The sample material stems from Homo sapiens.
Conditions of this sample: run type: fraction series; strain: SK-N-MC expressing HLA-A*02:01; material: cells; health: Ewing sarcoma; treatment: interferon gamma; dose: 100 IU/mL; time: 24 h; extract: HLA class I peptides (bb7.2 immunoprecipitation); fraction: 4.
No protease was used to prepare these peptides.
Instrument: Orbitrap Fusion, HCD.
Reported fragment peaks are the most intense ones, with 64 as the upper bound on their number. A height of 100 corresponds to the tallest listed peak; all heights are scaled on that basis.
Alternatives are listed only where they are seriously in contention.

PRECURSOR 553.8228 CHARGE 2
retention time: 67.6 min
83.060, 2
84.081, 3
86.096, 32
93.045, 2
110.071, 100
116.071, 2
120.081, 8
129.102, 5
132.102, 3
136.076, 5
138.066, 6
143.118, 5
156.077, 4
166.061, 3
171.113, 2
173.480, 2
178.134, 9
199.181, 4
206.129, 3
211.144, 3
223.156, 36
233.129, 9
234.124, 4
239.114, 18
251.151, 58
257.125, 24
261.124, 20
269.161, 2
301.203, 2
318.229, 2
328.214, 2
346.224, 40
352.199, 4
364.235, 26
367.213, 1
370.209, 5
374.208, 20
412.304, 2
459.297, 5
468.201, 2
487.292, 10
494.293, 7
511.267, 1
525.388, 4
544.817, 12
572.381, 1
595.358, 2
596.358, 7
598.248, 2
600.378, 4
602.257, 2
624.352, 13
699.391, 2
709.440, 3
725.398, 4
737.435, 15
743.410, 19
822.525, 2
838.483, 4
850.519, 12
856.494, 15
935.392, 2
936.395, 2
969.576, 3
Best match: HLIPYIIHT (very high)
Formula: C54H83N13O12
Monoisotopic mass: 1105.6284 Da
Bonds covered: 7 of 8
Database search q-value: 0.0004
Protein: E3 ubiquitin-protein ligase UBR4 (UBR4, Q5T4S7)
Position in protein: 4988-4996
Precursor neutral mass: 1105.631 Da
Ions assigned: immonium L/I (86.096), immonium H (110.071), immonium Y (136.076), int. IP (211.144), a2 (223.156), int. PY-CO (233.129), y2-H2O (239.114), b2 (251.151), y2 (257.125), int. PY (261.124), b3-H2O (346.224), y3-H2O (352.199), b3 (364.235), y3 (370.209), int. IPY (374.208), int. LIPY (487.292), b8 2+ (494.293), precursor-H2O 2+ (544.817), a5 (596.358), b5 (624.352), a6 (709.440), y6-H2O (725.398), b6 (737.435), y6 (743.410), a7 (822.525), y7-H2O (838.483), b7 (850.519), y7 (856.494), y8 (969.576)